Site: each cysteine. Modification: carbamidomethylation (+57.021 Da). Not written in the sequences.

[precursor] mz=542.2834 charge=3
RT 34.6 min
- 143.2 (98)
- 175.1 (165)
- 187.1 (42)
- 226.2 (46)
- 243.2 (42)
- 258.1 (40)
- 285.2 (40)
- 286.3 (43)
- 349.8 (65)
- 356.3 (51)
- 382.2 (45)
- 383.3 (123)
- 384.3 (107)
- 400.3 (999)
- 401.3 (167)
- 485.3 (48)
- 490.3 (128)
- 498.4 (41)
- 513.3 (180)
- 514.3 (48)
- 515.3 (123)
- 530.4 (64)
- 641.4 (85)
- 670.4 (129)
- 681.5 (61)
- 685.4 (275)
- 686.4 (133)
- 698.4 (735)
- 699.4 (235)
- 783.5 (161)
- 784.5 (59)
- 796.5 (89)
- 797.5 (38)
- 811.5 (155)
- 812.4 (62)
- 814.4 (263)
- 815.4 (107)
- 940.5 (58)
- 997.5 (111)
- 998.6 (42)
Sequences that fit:
1. RQVEQGLEGLDPQR, almost certain, 99%
Mods: none
Elemental formula: C67H113N23O24
Bonds covered: 10 of 13
Observed mass: 1623.828 Da
Peaks accounted for: 143.2 b2^2; 175.1 y1; 258.1 y4^2; 349.8 b6^2; 356.3 a3; 382.2 y3-H2O; 383.3 y3-NH3; 400.3 y3; 401.3 y3 M+1; 485.3 a4; 490.3 b9-H2O^2; 513.3 b4; 514.3 b4 M+1; 515.3 y4; 641.4 b5; 670.4 a6; 685.4 y6; 686.4 y6 M+1; 698.4 b6; 699.4 b6 M+1; 783.5 a7; 811.5 b7; 812.4 b7 M+1; 814.4 y7; 815.4 y7 M+1; 940.5 b8; 997.5 b9; 998.6 b9 M+1

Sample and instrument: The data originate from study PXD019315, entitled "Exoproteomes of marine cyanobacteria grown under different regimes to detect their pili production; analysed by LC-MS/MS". The sample under study is from Synechococcus sp. Experimental condition: strain: WH7803; genotype: wild type; medium: ASW medium. The digestion used trypsin. The fragmentation method was HCD, and the measurements were made on Orbitrap Fusion. The fragment scans are low resolution (about ±0.5 m/z).